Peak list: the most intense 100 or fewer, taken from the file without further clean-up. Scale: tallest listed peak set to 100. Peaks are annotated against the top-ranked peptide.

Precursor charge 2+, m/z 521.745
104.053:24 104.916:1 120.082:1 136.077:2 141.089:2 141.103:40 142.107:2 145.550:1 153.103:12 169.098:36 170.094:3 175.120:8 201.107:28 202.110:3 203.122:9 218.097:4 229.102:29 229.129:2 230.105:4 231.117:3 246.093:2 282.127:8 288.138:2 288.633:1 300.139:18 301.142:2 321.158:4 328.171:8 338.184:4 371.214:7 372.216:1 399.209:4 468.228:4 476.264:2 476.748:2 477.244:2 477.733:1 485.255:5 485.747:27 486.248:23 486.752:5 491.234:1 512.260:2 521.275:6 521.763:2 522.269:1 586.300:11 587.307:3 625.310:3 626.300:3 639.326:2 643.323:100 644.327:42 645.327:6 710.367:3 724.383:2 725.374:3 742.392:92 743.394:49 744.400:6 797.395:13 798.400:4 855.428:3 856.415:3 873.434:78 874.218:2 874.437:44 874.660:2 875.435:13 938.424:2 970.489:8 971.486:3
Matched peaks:
- y1 +R, 175.120
- y4 +FGP, 476.264
- y5 +Y, 639.326
- y6 +A, 710.367
- y7 +S, 797.395
- y7^2, 399.209
- b2 +NM, 246.093
- a2, 218.097
- M immonium, 104.053
- F immonium, 120.082
- Y immonium, 136.077
- y7 13C, 798.400
Potential peptides:
- NMSAYFGPR, 90%
Modifications: none | Matched intensity: 8% | Bonds covered: 5 of 8 | Source protein: Beta-lactamase domain protein (DEACI_2376, A0A8S0W8B6) | Protein positions: 91-99 | Observed mass: 1041.475 Da | Residues whose order the peaks leave open: N1-M2, F6-P8
Another precursor seems to contribute: APMVGTFYR (2+), giving b2 169.098, b3 300.139, y2 338.184, y3 485.255, y4 586.300, y5 643.323, y6 742.392, y7 873.434, y8 970.489

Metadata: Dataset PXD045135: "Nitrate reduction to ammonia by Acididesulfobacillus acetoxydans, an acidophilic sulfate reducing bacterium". The sample was prepared from Acididesulfobacillus acetoxydans. Sample details: strain: DSM 29876; material: cells; medium: anoxic basal medium with glycerol and yeast extract; time: mid-exponential phase; treatment: nitrate as electron acceptor (20 mM nitrate). The digest was prepared with trypsin. Instrument: Orbitrap Exploris 480, HCD.